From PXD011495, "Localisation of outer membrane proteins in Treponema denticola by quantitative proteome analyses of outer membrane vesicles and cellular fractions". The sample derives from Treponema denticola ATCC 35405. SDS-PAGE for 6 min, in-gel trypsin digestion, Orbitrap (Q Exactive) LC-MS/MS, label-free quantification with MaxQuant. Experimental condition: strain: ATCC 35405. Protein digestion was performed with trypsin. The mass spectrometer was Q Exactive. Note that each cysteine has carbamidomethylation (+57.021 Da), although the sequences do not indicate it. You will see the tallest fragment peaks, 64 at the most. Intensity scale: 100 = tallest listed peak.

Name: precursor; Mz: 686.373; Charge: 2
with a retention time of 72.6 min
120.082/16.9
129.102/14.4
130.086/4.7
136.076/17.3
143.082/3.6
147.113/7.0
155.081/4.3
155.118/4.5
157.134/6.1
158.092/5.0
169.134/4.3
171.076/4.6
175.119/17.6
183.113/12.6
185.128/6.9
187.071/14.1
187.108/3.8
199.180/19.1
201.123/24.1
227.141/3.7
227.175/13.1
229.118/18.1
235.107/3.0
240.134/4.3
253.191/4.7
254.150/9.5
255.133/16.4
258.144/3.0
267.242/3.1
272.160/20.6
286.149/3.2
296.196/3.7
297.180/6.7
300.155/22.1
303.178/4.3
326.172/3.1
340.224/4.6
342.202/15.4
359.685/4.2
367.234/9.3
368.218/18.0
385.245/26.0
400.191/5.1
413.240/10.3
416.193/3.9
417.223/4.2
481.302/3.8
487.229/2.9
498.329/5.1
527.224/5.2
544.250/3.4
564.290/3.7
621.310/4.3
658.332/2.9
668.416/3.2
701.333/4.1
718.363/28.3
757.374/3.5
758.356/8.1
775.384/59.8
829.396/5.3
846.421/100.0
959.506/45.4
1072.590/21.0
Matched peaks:
y9: 846.42
y8: 775.38
y10: 959.51
y7: 718.36
a4: 385.25
int. DL-CO: 201.12
b3: 300.16
y11: 1072.59
a3: 272.16
int. LL-CO: 199.18
int. DL: 229.12
y1: 175.12
imm(F): 120.08
int. DLL: 342.20
b2: 187.07
int. LL: 227.18
b4: 413.24
y8-NH3: 758.36
int. IA: 185.13
int. IA-CO: 157.13
y9-NH3: 829.40
y4-NH3: 400.19
y1-NH3: 158.09
int. GP: 155.08
y6: 621.31
y3: 303.18
y7++: 359.69
y4: 417.22
y7-NH3: 701.33
int. PGFN: 416.19
y5: 564.29
int. PGFNAG: 544.25
y3-NH3: 286.15
int. PGFNA: 487.23
Sequence: ADLLIAGPGFNAGR
Estimated confidence: confident
Mods: none; Monoisotopic mass: 1370.7306 Da; Intensity explained: 74%; Bond coverage: 11 of 13; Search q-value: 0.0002; From protein: Glycine reductase complex selenoprotein GrdB2 (grdB-2, Q73KU8); Protein positions: 80-93; Protein's organism: Treponema denticola; Observed mass: 1370.731 Da; Order taken from the database: A1-D2, A12-G13